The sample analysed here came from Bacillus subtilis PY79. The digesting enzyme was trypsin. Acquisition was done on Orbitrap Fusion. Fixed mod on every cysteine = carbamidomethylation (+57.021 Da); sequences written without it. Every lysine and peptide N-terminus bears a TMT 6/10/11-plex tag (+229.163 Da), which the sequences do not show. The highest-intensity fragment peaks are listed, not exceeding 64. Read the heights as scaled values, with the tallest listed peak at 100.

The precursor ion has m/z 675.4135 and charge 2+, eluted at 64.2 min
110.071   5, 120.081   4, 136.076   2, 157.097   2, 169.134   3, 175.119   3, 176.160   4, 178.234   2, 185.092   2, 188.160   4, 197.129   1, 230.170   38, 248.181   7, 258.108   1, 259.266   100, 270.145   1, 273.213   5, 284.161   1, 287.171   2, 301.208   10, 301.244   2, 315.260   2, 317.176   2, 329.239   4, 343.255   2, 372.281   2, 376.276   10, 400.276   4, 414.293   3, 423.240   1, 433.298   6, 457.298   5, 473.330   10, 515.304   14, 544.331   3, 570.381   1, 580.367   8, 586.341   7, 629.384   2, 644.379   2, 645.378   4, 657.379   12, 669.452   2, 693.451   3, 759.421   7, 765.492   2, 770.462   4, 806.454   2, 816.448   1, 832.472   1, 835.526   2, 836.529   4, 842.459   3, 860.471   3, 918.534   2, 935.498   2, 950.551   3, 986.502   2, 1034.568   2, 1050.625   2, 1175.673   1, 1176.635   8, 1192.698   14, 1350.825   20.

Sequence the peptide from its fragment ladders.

Converting the precursor at m/z 675.4135 (2+) to neutral mass gives 1348.812 Da.

y ladder as read from the C-terminus, with water plus a proton (19.018) as the base:
y1 376.276: +357.258 = K(+229.16)
y2 433.298: +57.022 = G
y3 580.367: +147.069 = F
y4 693.451: +113.084 = L/I
y6 835.526: +142.075 = a mass that would fit A + A
y7 950.551: +115.025 = D
Subtract the last y ion from the whole peptide (MH+): 399.27 = a gap, perhaps A + V, or G + L/I, after taking off the terminal +229.16

The b series goes from the N-terminus, and its starting value is a proton (1.007):
b1 301.208: +300.201 = A with the terminal +229.16
b2 400.276: +99.068 = V
b3 515.304: +115.028 = D
b4 586.341: +71.037 = A
b5 657.379: +71.038 = A
b6 770.462: +113.083 = L/I
Last b -> MH+ - H2O (whole peptide): 561.35 = an open gap

The assignment is AVDAAIFGK, and calculation gives its mass as 1348.812 Da. Telling L from I takes more than these masses.

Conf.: high
Peak identities:
230.170  cleaved tag
515.304  b3+
657.379  b5+
376.276  y1+
301.208  b1+
580.367  y3+
586.341  b4+
433.298  y2+
273.213  a1+
770.462  b6+
400.276  b2+
120.081  imm. F
950.551  y7+
693.451  y4+
372.281  a2+
629.384  a5+
835.526  y6+
258.108  DAA internal